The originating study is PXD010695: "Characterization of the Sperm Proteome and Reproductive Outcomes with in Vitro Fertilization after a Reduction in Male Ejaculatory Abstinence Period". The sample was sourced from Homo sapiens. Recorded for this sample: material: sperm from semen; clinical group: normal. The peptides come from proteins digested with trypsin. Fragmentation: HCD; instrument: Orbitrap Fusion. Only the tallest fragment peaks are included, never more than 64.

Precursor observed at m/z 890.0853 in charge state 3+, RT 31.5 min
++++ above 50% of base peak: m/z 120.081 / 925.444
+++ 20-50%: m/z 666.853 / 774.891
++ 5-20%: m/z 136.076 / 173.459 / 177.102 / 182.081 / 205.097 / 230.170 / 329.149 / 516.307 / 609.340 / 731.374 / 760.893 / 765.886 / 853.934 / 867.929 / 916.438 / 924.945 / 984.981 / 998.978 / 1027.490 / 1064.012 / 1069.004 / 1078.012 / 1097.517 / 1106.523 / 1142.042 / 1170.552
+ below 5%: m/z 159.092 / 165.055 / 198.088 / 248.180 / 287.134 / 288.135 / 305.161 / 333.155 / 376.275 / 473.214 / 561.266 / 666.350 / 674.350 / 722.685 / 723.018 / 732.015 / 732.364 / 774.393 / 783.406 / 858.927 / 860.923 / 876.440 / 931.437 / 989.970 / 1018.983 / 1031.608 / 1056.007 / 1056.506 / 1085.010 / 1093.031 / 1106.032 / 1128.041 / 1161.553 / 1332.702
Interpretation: [+229.1629]-GC[+57.0215]NIK[+229.1629]GEDESWDFGTGAGFY [very strong, 99%]
PTMs: a TMT 6/10/11-plex tag on the N-terminus, carbamidomethylation on C2 and a TMT 6/10/11-plex tag on K5
Theoretical neutral mass: 2667.2317 Da
Mass error: +0.9 ppm
Explained intensity: 78%
Backbone bonds with an ion: 16 of 19
Protein: S-formylglutathione hydrolase (ESD, P10768)
Cleavage: one end was not made by the enzyme
Order not fixed by the main ion series: G1-N3, G6-E7
Matched peaks:
* 925.444 = b12++
* 120.081 = F immonium
* 666.853 = b8++
* 774.891 = b10++
* 731.374 = b9++
* 1027.490 = b14++
* 998.978 = b13++
* 1106.523 = b16++
* 177.102 = internal FG-CO
* 1170.552 = b18++
* 867.929 = b11++
* 182.081 = y1
* 516.307 = b5++
* 609.340 = b7++
* 1142.042 = b17++
* 765.886 = b10-H2O++
* 329.149 = y2
* 230.170 = cleaved tag
* 916.438 = b12-H2O++
* 205.097 = internal FG
* 1069.004 = b15-H2O++
* 1097.517 = b16-H2O++
* 1078.012 = b15++
* 136.076 = Y immonium
* 159.092 = W immonium
* 1018.983 = b14-NH3++
* 561.266 = b3
* 1332.702 = b8
* 674.350 = b4
* 1031.608 = b5
* 858.927 = b11-H2O++
* 287.134 = internal GTGA
* 333.155 = internal GAGF
* 989.970 = b13-H2O++
* 1161.553 = b18-H2O++